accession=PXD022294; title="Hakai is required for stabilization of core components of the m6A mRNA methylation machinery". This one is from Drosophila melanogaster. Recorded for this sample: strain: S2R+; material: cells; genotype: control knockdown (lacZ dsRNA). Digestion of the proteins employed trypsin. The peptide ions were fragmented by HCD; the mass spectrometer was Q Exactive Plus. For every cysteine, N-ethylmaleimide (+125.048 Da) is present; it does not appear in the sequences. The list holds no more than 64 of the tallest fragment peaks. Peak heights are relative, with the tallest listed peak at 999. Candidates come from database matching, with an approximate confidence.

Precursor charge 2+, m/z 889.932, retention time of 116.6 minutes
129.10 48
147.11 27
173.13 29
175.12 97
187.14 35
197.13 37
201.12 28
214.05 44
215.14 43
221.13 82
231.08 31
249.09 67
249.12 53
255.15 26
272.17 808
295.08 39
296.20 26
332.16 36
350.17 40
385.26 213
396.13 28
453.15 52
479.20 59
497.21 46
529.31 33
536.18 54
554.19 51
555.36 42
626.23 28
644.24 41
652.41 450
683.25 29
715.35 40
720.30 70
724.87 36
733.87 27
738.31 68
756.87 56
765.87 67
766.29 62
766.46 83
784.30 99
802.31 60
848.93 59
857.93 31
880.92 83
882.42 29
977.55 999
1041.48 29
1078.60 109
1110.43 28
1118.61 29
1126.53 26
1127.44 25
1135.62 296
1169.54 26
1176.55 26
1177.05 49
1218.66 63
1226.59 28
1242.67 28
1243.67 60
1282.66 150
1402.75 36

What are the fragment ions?
175.12 = y1, 272.17 = y2, 385.26 = y3, 555.36 = y5, 652.41 = y6, 766.46 = y7, 977.55 = y9, 1078.60 = y10, 1135.62 = y11, 1282.66 = y12, 715.35 = y13 2+, 765.87 = y14 2+, 249.12 = b2, 350.17 = b3, 497.21 = b4, 644.24 = b5, 802.31 = b7, 1127.44 = b10, 255.15 = y2-NH3, 1218.66 = y12-CH4SO, 733.87 = y14-CH4SO 2+, 756.87 = y14-H2O 2+, 332.16 = b3-H2O, 479.20 = b4-H2O, 626.23 = b5-H2O, 683.25 = b6-H2O, 738.31 = b7-CH4SO, 784.30 = b7-H2O, 1110.43 = b10-NH3, 221.13 = a2, 857.93 = precursor-CH4SO 2+, 231.08 = int. TM(ox)-H2O, 249.09 = int. TM(ox), 295.08 = int. M(ox)M(ox), 396.13 = int. TM(ox)M(ox), 453.15 = int. TM(ox)M(ox)G

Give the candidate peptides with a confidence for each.
1) TFTM(ox)M(ox)GTPNNPGLIPR (99%)